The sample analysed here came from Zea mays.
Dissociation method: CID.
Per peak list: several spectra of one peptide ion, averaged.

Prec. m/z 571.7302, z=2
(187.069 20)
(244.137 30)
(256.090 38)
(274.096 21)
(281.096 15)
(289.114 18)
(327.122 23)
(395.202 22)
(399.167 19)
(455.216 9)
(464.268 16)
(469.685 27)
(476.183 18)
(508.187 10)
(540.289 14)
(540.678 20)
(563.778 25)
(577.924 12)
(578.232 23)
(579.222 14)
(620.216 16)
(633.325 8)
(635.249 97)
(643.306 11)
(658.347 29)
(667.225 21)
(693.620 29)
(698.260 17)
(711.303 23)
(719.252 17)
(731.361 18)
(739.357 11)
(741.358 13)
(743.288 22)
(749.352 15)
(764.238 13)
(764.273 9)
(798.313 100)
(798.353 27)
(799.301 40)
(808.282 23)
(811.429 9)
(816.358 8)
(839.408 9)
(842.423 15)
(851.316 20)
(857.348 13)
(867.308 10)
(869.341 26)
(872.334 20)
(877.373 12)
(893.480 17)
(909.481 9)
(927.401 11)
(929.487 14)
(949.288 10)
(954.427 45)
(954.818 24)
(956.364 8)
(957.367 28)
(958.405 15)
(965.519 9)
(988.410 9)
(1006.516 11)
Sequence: DASAYGDQC(+57.02)R - confident, 99%
Calculated monoisotopic mass: 1141.4458 Da
Matched intensity: 34%
Bonds covered: 6 of 9
Interpreted peaks: y6+ = 798.313 | y5+ = 635.249 | b3-H2O+ = 256.090 | y8-H2O++ = 469.685 | y7+ = 869.341 | b4-H2O+ = 327.122 | y4+ = 578.232 | b8+ = 808.282 | b3+ = 274.096 | b2+ = 187.069 | y7-H2O+ = 851.316 | b5+ = 508.187 | y8+ = 956.364